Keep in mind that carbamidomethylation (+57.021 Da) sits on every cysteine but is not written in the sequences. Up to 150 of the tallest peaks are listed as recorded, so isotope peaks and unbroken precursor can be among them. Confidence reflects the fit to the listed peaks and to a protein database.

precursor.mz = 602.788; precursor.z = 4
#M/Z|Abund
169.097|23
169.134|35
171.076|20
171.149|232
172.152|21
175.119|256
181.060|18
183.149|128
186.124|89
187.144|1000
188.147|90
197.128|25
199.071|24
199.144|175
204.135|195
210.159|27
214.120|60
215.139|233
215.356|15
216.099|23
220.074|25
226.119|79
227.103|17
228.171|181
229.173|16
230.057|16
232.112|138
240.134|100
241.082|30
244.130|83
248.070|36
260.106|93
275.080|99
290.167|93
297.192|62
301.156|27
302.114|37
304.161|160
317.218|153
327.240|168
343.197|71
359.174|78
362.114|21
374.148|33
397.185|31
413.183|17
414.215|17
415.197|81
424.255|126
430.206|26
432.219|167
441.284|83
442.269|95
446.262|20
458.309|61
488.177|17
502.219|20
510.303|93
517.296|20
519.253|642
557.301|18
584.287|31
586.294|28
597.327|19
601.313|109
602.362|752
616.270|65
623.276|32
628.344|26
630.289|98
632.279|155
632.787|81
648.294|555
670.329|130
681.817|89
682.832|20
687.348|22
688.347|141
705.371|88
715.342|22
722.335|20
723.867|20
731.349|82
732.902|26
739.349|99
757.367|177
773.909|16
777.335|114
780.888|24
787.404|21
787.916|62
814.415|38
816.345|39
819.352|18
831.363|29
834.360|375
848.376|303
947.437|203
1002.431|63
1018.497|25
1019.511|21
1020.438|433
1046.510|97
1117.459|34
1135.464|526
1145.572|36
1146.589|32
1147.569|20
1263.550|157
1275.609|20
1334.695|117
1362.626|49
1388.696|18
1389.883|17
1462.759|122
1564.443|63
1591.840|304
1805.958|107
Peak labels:
ion	m/z
y1 +R	175.119
y2 +E	304.161
y3 +Q	432.219
y4 +S	519.253
y5 +E	648.294
y6 +E	777.335
y7 +G	834.360
y8 +W	1020.438
y9 +D	1135.464
y10 +K	1263.550
y10 2+	632.279
y11 +V	1362.626
y11 2+	681.817
y12 2+ +V	731.349
y13 2+ +V	780.888
b2 +KV	228.171
b3 +V	327.240
b4 +N	441.284
b5 2+ +C	301.156
b6 +S	688.347
b7 +C	848.376
b8 +V	947.437
b9 +V	1046.510
b10 +V	1145.572
b12 +KD	1388.696
y3-H2O	414.215
y3-NH3	415.197
y4-NH3	502.219
y5-H2O	630.289
y7-H2O	816.345
y8-H2O	1002.431
y9-H2O	1117.459
y10-H2O 2+	623.276
b2-H2O	210.159
b4-NH3	424.255
b5-NH3	584.287
b6-H2O	670.329
internal VV-CO	171.149
internal VN-CO	186.124
internal VV	199.144
internal VN	214.120
internal SQ	216.099
internal CS-CO	220.074
internal CV-CO	232.112
internal KD	244.130
internal CS	248.070
internal CV	260.106
internal NC	275.080
internal DW	302.114
internal VKD	343.197
internal CVV	359.174
internal NCS	362.114
internal VNC	374.148
internal KDW	430.206
internal VVKD	442.269
internal DWGE	488.177
internal VV-CO isotope	172.152
b2 isotope	229.173
Call: KVVNCSCVVVKDWGEESQER
Chance of being right: 99%
PTMs: only the fixed ones
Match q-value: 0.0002
Source protein: 40S ribosomal protein S12 (BJF96_g9969, A0A2J8D1Z1)
Location: 118-137
Species: Verticillium dahliae
Measured neutral mass: 2407.123 Da

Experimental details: Biological source: Verticillium dahliae JR2. Digestion of the proteins employed trypsin. Instrument | Q Exactive HF. Fragment m/z values are singly charged equivalents where a charge could be assigned, and as recorded otherwise.